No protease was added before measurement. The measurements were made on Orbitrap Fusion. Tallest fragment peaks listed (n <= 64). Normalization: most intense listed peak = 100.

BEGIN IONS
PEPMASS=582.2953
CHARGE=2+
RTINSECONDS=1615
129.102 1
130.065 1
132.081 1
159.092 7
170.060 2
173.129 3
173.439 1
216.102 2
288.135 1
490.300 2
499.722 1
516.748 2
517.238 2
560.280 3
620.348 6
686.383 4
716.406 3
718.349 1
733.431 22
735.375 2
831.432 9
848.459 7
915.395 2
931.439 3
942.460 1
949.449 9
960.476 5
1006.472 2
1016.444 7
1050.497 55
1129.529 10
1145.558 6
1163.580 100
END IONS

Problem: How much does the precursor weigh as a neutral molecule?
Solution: Applying (m/z − 1.00728) × 2 yields 1162.576 Da.

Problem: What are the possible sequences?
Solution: WEDSRTRTI 0.99

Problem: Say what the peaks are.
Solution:
- immonium W, 159.092
- a2, 288.135
- y4, 490.300
- b8^2, 516.748
- y6-NH3, 716.406
- y6, 733.431
- y7-NH3, 831.432
- y7, 848.459
- b7, 931.439
- y8-NH3, 960.476
- prec, 1163.580

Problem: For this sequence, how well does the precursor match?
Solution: Theory gives m/z 582.2938; the error is then +2.5 ppm.

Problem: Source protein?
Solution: 3 beta-hydroxysteroid dehydrogenase type 7 (HSD3B7, Q9H2F3), residues 350 to 358.